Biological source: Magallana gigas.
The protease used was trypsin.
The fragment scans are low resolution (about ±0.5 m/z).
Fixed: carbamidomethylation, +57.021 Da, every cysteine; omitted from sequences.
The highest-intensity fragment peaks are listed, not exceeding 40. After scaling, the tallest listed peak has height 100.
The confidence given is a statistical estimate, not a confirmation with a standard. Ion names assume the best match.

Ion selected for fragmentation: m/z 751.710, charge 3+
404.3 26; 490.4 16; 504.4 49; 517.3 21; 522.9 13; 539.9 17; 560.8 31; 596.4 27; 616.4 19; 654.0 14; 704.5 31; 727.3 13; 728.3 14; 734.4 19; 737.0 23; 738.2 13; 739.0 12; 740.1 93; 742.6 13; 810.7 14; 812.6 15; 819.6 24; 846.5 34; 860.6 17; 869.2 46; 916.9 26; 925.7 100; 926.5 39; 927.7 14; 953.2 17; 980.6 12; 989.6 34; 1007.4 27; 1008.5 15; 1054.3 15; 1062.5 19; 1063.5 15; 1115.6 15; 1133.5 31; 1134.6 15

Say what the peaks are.
404.3,y3
504.4,b8^2
517.3,y4
522.9,y9-H2O^2
560.8,b9^2
596.4,b10^2
616.4,y5
654.0,b11^2
704.5,b12^2
819.6,b14^2
846.5,y7
869.2,b15^2
916.9,b16-NH3^2 or b16-H2O^2
925.7,b16^2
980.6,b17-H2O^2
989.6,b17^2
1007.4,b8
1008.5,b8+i
1054.3,b18^2
1062.5,y9
1063.5,y9+i
1115.6,y10-H2O
1133.5,y10
1134.6,y10+i

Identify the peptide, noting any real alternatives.
FGHYFQNIIADTTEVLQEK
Assignment confidence: firm
Close rivals: none in contention

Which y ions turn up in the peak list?
y3, y4, y5, y7, y9 and y10.